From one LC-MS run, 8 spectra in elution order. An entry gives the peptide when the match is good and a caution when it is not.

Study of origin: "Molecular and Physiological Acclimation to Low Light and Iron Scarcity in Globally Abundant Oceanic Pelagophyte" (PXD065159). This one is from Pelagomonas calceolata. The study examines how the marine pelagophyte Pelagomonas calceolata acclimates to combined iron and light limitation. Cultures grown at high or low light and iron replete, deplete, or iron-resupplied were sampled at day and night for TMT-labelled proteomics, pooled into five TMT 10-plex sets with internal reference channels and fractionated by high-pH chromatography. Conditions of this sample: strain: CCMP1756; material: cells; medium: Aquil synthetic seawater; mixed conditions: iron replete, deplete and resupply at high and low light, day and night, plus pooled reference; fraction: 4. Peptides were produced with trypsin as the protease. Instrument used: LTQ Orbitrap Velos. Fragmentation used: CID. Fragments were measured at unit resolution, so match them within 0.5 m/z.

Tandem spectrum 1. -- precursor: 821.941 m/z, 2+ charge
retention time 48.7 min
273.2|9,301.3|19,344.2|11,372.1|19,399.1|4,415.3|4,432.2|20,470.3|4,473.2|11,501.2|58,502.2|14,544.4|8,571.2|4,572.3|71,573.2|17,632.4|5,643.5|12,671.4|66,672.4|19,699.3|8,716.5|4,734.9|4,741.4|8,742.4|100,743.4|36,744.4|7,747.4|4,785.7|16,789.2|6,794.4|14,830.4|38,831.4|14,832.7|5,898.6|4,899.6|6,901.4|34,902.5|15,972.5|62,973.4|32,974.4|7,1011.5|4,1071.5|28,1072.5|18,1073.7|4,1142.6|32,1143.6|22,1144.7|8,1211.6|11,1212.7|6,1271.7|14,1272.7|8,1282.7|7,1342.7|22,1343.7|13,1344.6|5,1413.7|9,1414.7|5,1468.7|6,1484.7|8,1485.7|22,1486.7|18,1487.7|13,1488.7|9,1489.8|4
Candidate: [TMT6plex]-AAEAVAAPTAEAWR - 99%
PTMs: a TMT 6/10/11-plex tag on the N-terminus; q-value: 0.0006
Marked peaks:
273.2|9 (a_1),301.3|19 (b_1),344.2|11 (y_2-NH3 or a_2),372.1|19 (b_2),399.1|4 (none),415.3|4 (y_3-NH3),432.2|20 (y_3),470.3|4 (none),473.2|11 (a_3),501.2|58 (b_3),502.2|14 (b_3 iso1),544.4|8 (a_4),571.2|4 (none),572.3|71 (b_4),573.2|17 (b_4 iso1),632.4|5 (y_5),643.5|12 (none),671.4|66 (b_5),672.4|19 (b_5 iso1),699.3|8 (none),716.5|4 (none),734.9|4 (none),741.4|8 (none),742.4|100 (b_6),743.4|36 (b_6 iso1),744.4|7 (none),747.4|4 (none),785.7|16 (none),789.2|6 (none),794.4|14 (none),830.4|38 (y_7),831.4|14 (y_7 iso1),832.7|5 (none),898.6|4 (none),899.6|6 (none),901.4|34 (y_8),902.5|15 (y_8 iso1),972.5|62 (y_9),973.4|32 (y_9 iso1),974.4|7 (none),1011.5|4 (b_9),1071.5|28 (y_10),1072.5|18 (y_10 iso1),1073.7|4 (none),1142.6|32 (y_11),1143.6|22 (y_11 iso1),1144.7|8 (none),1211.6|11 (b_11),1212.7|6 (b_11 iso1),1271.7|14 (y_12),1272.7|8 (y_12 iso1),1282.7|7 (b_12),1342.7|22 (y_13),1343.7|13 (y_13 iso1),1344.6|5 (none),1413.7|9 (none),1414.7|5 (none),1468.7|6 (b_13),1484.7|8 (none),1485.7|22 (none),1486.7|18 (none),1487.7|13 (none),1488.7|9 (none),1489.8|4 (none)

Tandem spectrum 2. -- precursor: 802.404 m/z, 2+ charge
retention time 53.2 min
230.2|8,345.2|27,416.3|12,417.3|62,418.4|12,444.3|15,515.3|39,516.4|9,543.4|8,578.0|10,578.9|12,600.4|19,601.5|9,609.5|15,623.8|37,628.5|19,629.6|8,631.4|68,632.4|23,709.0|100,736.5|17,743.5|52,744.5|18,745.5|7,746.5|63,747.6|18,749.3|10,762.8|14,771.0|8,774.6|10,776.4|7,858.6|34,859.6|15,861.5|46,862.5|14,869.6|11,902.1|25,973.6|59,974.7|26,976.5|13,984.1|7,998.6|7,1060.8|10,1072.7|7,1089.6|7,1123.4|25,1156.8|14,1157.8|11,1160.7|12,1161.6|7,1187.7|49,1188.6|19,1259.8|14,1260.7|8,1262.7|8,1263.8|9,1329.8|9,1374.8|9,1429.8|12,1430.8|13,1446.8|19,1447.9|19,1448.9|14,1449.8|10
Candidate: [TMT6plex]-DVALDDDVDLER - 99%
PTMs: a TMT 6/10/11-plex tag on the N-terminus; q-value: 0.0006
Marked peaks:
230.2|8 (none),345.2|27 (b_1),416.3|12 (a_2),417.3|62 (y_3),418.4|12 (y_3 iso1),444.3|15 (b_2),515.3|39 (b_3),516.4|9 (b_3 iso1),543.4|8 (none),578.0|10 (none),578.9|12 (none),600.4|19 (a_4),601.5|9 (none),609.5|15 (none),623.8|37 (none),628.5|19 (b_4),629.6|8 (b_4 iso1),631.4|68 (y_5),632.4|23 (y_5 iso1),709.0|100 (none),736.5|17 (none),743.5|52 (b_5),744.5|18 (b_5 iso1),745.5|7 (none),746.5|63 (y_6),747.6|18 (y_6 iso1),749.3|10 (none),762.8|14 (none),771.0|8 (none),774.6|10 (none),776.4|7 (none),858.6|34 (b_6),859.6|15 (b_6 iso1),861.5|46 (y_7),862.5|14 (y_7 iso1),869.6|11 (none),902.1|25 (none),973.6|59 (b_7),974.7|26 (b_7 iso1),976.5|13 (y_8),984.1|7 (none),998.6|7 (none),1060.8|10 (none),1072.7|7 (b_8),1089.6|7 (y_9),1123.4|25 (none),1156.8|14 (none),1157.8|11 (none),1160.7|12 (y_10),1161.6|7 (y_10 iso1),1187.7|49 (b_9),1188.6|19 (b_9 iso1),1259.8|14 (y_11),1260.7|8 (y_11 iso1),1262.7|8 (none),1263.8|9 (none),1329.8|9 (none),1374.8|9 (none),1429.8|12 (b_11),1430.8|13 (none),1446.8|19 (none),1447.9|19 (none),1448.9|14 (none),1449.8|10 (none)

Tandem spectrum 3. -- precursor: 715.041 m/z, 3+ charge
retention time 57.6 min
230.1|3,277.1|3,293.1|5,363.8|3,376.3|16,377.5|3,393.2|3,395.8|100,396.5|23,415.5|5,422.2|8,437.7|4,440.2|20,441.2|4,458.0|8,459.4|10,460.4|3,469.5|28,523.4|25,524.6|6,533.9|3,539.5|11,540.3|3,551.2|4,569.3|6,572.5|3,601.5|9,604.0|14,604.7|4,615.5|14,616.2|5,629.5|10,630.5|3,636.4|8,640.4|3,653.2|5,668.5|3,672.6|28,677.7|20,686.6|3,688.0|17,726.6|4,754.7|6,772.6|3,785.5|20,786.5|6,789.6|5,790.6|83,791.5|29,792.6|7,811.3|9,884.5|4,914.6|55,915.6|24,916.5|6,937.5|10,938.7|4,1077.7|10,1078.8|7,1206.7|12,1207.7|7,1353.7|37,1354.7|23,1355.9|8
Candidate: [TMT6plex]-EIELAEYEM[Oxidation]PGLM[Oxidation]K[TMT6plex] - 99%
PTMs: a TMT 6/10/11-plex tag on the N-terminus, oxidation on M9, oxidation on M13 and a TMT 6/10/11-plex tag on K14; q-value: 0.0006
Marked peaks:
230.1|3 (none),277.1|3 (none),293.1|5 (none),363.8|3 (none),376.3|16 (y_1),377.5|3 (y_1 iso1),393.2|3 (none),395.8|100 (y_5^2),396.5|23 (none),415.5|5 (none),422.2|8 (none),437.7|4 (none),440.2|20 (none),441.2|4 (none),458.0|8 (none),459.4|10 (none),460.4|3 (none),469.5|28 (y_6^2),523.4|25 (y_2),524.6|6 (y_2 iso1),533.9|3 (y_7^2),539.5|11 (b_7^2),540.3|3 (none),551.2|4 (none),569.3|6 (none),572.5|3 (none),601.5|9 (b_3),604.0|14 (b_8^2),604.7|4 (none),615.5|14 (y_8^2),616.2|5 (none),629.5|10 (none),630.5|3 (none),636.4|8 (y_3),640.4|3 (none),653.2|5 (none),668.5|3 (b_9-H2O^2),672.6|28 (none),677.7|20 (b_9^2),686.6|3 (a_4),688.0|17 (none),726.6|4 (none),754.7|6 (none),772.6|3 (none),785.5|20 (b_5),786.5|6 (b_5 iso1),789.6|5 (none),790.6|83 (y_5),791.5|29 (y_5 iso1),792.6|7 (none),811.3|9 (b_12^2),884.5|4 (none),914.6|55 (b_6),915.6|24 (b_6 iso1),916.5|6 (none),937.5|10 (y_6),938.7|4 (y_6 iso1),1077.7|10 (b_7),1078.8|7 (b_7 iso1),1206.7|12 (b_8),1207.7|7 (b_8 iso1),1353.7|37 (b_9),1354.7|23 (b_9 iso1),1355.9|8 (none)

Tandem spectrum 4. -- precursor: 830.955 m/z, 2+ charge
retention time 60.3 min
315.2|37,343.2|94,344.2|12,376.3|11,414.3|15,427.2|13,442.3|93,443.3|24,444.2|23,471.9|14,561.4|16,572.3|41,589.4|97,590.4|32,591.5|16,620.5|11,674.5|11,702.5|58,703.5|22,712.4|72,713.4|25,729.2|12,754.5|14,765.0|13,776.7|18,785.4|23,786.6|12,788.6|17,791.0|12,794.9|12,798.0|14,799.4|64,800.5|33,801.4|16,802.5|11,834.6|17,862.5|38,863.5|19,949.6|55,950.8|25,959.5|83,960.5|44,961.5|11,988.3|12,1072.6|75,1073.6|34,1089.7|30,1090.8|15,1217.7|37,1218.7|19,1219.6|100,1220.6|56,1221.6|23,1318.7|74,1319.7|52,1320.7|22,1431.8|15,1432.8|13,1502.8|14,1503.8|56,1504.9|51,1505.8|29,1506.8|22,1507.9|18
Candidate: [TMT6plex]-LVFLC[Carbamidomethyl]SPGNPTAR - 99%
PTMs: a TMT 6/10/11-plex tag on the N-terminus and carbamidomethylation on C5; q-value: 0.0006
Marked peaks:
315.2|37 (a_1),343.2|94 (b_1),344.2|12 (none),376.3|11 (none),414.3|15 (a_2),427.2|13 (y_4-NH3),442.3|93 (b_2),443.3|24 (b_2 iso1),444.2|23 (none),471.9|14 (none),561.4|16 (a_3),572.3|41 (none),589.4|97 (b_3),590.4|32 (b_3 iso1),591.5|16 (none),620.5|11 (none),674.5|11 (a_4),702.5|58 (b_4),703.5|22 (b_4 iso1),712.4|72 (y_7),713.4|25 (y_7 iso1),729.2|12 (none),754.5|14 (none),765.0|13 (none),776.7|18 (none),785.4|23 (none),786.6|12 (none),788.6|17 (none),791.0|12 (none),794.9|12 (none),798.0|14 (none),799.4|64 (y_8),800.5|33 (y_8 iso1),801.4|16 (none),802.5|11 (none),834.6|17 (a_5),862.5|38 (b_5),863.5|19 (b_5 iso1),949.6|55 (b_6),950.8|25 (none),959.5|83 (y_9),960.5|44 (y_9 iso1),961.5|11 (none),988.3|12 (none),1072.6|75 (y_10),1073.6|34 (y_10 iso1),1089.7|30 (none),1090.8|15 (none),1217.7|37 (b_9),1218.7|19 (b_9 iso1),1219.6|100 (y_11),1220.6|56 (y_11 iso1),1221.6|23 (none),1318.7|74 (y_12),1319.7|52 (y_12 iso1),1320.7|22 (none),1431.8|15 (none),1432.8|13 (none),1502.8|14 (none),1503.8|56 (none),1504.9|51 (none),1505.8|29 (none),1506.8|22 (none),1507.9|18 (none)

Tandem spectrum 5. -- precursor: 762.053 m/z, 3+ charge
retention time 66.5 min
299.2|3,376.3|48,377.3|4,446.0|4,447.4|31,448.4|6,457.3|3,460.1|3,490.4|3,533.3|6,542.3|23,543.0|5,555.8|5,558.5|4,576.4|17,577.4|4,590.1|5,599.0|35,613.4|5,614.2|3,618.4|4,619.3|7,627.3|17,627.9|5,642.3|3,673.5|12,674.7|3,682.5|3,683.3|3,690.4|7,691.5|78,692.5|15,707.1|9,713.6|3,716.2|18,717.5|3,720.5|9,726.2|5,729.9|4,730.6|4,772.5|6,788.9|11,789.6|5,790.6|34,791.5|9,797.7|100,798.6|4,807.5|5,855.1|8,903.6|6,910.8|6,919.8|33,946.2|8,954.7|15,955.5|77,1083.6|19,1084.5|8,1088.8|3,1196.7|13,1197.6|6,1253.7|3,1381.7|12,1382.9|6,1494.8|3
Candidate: [TMT6plex]-MEETSM[Oxidation]ELGQLVDEAK[TMT6plex] - 98%
PTMs: a TMT 6/10/11-plex tag on the N-terminus, oxidation on M6 and a TMT 6/10/11-plex tag on K16; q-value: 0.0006
Marked peaks:
299.2|3 (none),376.3|48 (y_1),377.3|4 (y_1 iso1),446.0|4 (none),447.4|31 (y_2),448.4|6 (y_2 iso1),457.3|3 (none),460.1|3 (none),490.4|3 (b_2),533.3|6 (none),542.3|23 (b_7^2),543.0|5 (none),555.8|5 (none),558.5|4 (y_3-H2O),576.4|17 (y_3),577.4|4 (y_3 iso1),590.1|5 (b_8-H2O^2),599.0|35 (b_8^2),613.4|5 (none),614.2|3 (none),618.4|4 (b_9-H2O^2),619.3|7 (b_3),627.3|17 (b_9^2),627.9|5 (none),642.3|3 (none),673.5|12 (y_4-H2O),674.7|3 (none),682.5|3 (b_10-H2O^2),683.3|3 (none),690.4|7 (none),691.5|78 (y_4),692.5|15 (none),707.1|9 (none),713.6|3 (none),716.2|18 (none),717.5|3 (none),720.5|9 (b_4),726.2|5 (none),729.9|4 (none),730.6|4 (none),772.5|6 (y_5-H2O),788.9|11 (none),789.6|5 (none),790.6|34 (y_5),791.5|9 (y_5 iso1),797.7|100 (b_12^2),798.6|4 (none),807.5|5 (b_5),855.1|8 (b_13^2),903.6|6 (y_6),910.8|6 (none),919.8|33 (b_14^2),946.2|8 (b_15-H2O^2),954.7|15 (none),955.5|77 (none),1083.6|19 (b_7),1084.5|8 (b_7 iso1),1088.8|3 (y_8),1196.7|13 (b_8),1197.6|6 (b_8 iso1),1253.7|3 (b_9),1381.7|12 (b_10),1382.9|6 (b_10 iso1),1494.8|3 (b_11)

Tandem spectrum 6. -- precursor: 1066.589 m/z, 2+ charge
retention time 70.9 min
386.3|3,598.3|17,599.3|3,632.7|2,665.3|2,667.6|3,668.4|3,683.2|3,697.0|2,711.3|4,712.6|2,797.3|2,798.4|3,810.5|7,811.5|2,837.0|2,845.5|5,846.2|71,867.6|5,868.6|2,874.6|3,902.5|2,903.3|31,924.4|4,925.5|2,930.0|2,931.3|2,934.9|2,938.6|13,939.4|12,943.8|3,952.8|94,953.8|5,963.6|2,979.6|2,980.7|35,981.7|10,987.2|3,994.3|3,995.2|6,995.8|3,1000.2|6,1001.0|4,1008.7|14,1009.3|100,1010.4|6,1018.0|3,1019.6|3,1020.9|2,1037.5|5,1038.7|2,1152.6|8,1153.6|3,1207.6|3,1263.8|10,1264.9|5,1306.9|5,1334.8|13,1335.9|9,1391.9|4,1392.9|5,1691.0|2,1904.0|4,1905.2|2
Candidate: [TMT6plex]-RPDLVGLPWAGPSDGGVLP - 99%
PTMs: a TMT 6/10/11-plex tag on the N-terminus; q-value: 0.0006
Marked peaks:
386.3|3 (b_1),598.3|17 (b_3),599.3|3 (b_3 iso1),632.7|2 (none),665.3|2 (none),667.6|3 (none),668.4|3 (none),683.2|3 (none),697.0|2 (none),711.3|4 (b_4),712.6|2 (none),797.3|2 (none),798.4|3 (y_9),810.5|7 (b_5),811.5|2 (b_5 iso1),837.0|2 (none),845.5|5 (none),846.2|71 (b_14^2),867.6|5 (b_6),868.6|2 (b_6 iso1),874.6|3 (none),902.5|2 (none),903.3|31 (b_16^2),924.4|4 (none),925.5|2 (none),930.0|2 (none),931.3|2 (none),934.9|2 (none),938.6|13 (none),939.4|12 (none),943.8|3 (none),952.8|94 (b_17^2),953.8|5 (none),963.6|2 (b_7-NH3),979.6|2 (none),980.7|35 (b_7),981.7|10 (b_7 iso1),987.2|3 (none),994.3|3 (none),995.2|6 (none),995.8|3 (none),1000.2|6 (none),1001.0|4 (none),1008.7|14 (none),1009.3|100 (b_18^2),1010.4|6 (none),1018.0|3 (none),1019.6|3 (none),1020.9|2 (none),1037.5|5 (y_11-H2O),1038.7|2 (y_11-H2O iso1),1152.6|8 (y_12),1153.6|3 (y_12 iso1),1207.6|3 (none),1263.8|10 (b_9),1264.9|5 (b_9 iso1),1306.9|5 (a_10),1334.8|13 (b_10),1335.9|9 (b_10 iso1),1391.9|4 (b_11),1392.9|5 (none),1691.0|2 (b_14),1904.0|4 (b_17),1905.2|2 (none)

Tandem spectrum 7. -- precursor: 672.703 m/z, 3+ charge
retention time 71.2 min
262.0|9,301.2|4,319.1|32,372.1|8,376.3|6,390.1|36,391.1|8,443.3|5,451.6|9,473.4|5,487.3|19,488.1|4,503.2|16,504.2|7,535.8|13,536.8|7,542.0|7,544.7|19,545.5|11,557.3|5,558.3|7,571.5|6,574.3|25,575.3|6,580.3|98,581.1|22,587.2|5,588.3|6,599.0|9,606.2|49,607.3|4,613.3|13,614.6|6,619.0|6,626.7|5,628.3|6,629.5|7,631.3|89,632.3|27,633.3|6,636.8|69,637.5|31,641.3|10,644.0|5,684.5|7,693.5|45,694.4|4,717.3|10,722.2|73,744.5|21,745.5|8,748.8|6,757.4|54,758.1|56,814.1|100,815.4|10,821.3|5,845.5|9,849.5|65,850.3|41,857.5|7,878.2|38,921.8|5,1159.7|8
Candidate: [TMT6plex]-GSLTEQGADALLGALAGSR - 99%
PTMs: a TMT 6/10/11-plex tag on the N-terminus; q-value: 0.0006
Marked peaks:
262.0|9 (y_2),301.2|4 (none),319.1|32 (y_3),372.1|8 (y_4-H2O),376.3|6 (none),390.1|36 (y_4),391.1|8 (y_4 iso1),443.3|5 (none),451.6|9 (none),473.4|5 (none),487.3|19 (b_3),488.1|4 (b_3 iso1),503.2|16 (y_5),504.2|7 (y_5 iso1),535.8|13 (b_9-H2O^2),536.8|7 (none),542.0|7 (none),544.7|19 (b_9^2),545.5|11 (none),557.3|5 (y_6-NH3),558.3|7 (y_12^2),571.5|6 (none),574.3|25 (y_6),575.3|6 (y_6 iso1),580.3|98 (b_10^2),581.1|22 (none),587.2|5 (none),588.3|6 (b_4),599.0|9 (none),606.2|49 (none),607.3|4 (none),613.3|13 (y_7-H2O),614.6|6 (none),619.0|6 (none),626.7|5 (none),628.3|6 (none),629.5|7 (none),631.3|89 (y_7),632.3|27 (y_7 iso1),633.3|6 (none),636.8|69 (b_11^2),637.5|31 (none),641.3|10 (y_14-H2O^2),644.0|5 (none),684.5|7 (none),693.5|45 (b_12^2),694.4|4 (none),717.3|10 (b_5),722.2|73 (b_13^2),744.5|21 (y_8),745.5|8 (y_8 iso1),748.8|6 (none),757.4|54 (b_14^2),758.1|56 (none),814.1|100 (b_15^2),815.4|10 (none),821.3|5 (none),845.5|9 (b_6),849.5|65 (b_16^2),850.3|41 (none),857.5|7 (y_9),878.2|38 (b_17^2),921.8|5 (none),1159.7|8 (b_10)

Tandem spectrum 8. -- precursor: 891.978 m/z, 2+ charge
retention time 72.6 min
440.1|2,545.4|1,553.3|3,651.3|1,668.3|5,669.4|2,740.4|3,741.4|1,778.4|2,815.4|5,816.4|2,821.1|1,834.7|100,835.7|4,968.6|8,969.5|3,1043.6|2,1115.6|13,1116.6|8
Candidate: [TMT6plex]-ANPEVEVFPIDNLP - 60%
Marked peaks:
440.1|2 (none),545.4|1 (none),553.3|3 (y_5-H2O),651.3|1 (none),668.3|5 (y_6),669.4|2 (y_6 iso1),740.4|3 (b_5),741.4|1 (b_5 iso1),778.4|2 (none),815.4|5 (y_7),816.4|2 (y_7 iso1),821.1|1 (none),834.7|100 (none),835.7|4 (none),968.6|8 (b_7),969.5|3 (b_7 iso1),1043.6|2 (y_9),1115.6|13 (b_8),1116.6|8 (b_8 iso1)